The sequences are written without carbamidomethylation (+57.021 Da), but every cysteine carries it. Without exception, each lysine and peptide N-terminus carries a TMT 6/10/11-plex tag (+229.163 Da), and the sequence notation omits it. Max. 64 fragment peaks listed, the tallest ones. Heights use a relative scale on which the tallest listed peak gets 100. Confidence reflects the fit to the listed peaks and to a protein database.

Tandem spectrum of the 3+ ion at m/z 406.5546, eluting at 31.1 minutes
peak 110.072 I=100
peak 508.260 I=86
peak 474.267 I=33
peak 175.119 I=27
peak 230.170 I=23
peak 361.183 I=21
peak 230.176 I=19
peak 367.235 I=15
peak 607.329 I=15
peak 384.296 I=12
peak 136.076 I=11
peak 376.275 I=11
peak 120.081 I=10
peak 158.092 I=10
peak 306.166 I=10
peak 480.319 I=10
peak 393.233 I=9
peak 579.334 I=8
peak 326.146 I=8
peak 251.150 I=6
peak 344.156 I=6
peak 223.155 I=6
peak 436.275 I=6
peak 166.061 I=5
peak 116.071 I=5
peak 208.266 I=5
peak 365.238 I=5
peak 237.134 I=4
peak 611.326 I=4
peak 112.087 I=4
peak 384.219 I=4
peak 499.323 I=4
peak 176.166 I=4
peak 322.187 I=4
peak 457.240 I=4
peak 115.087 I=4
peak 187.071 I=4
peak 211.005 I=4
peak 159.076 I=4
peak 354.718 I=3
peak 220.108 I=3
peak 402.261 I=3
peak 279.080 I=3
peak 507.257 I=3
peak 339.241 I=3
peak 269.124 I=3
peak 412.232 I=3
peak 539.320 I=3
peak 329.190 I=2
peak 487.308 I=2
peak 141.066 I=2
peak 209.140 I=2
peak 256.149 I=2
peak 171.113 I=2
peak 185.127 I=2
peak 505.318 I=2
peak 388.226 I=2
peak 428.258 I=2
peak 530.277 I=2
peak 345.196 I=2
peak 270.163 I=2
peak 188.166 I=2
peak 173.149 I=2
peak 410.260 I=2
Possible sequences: {"YDVHLGER": "very high, 99%"}
PTMs: only the fixed ones; Bond coverage: 6 of 7; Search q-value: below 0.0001; Protein: Triacylglycerol hydrolase DDHD2 (DDHD2, O94830); Residues: 89-96; Measured neutral mass: 1216.642 Da
Annotated peaks:
* 110.072 = imm. H
* 508.260 = b2
* 474.267 = y4
* 175.119 = y1
* 230.170 = whole tag
* 361.183 = y3
* 607.329 = b3
* 136.076 = imm. Y
* 158.092 = y1-NH3
* 306.166 = y5++
* 393.233 = b1
* 579.334 = a3
* 251.150 = int(HL)
* 344.156 = y3-NH3
* 223.155 = int(HL-CO)
* 365.238 = a1
* 237.134 = int(VH)
* 611.326 = y5
* 112.087 = imm. R-NH3
* 457.240 = y4-NH3
* 187.071 = int(GE)
* 159.076 = int(GE-CO)
* 209.140 = int(VH-CO)
* 171.113 = int(LG)

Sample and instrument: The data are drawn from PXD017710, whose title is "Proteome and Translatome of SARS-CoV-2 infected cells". Sample organism: Homo sapiens. Sample details: run type: fraction series; material: cells; fraction: 2. Digestion of the proteins employed trypsin. Setup: Q Exactive HF, HCD.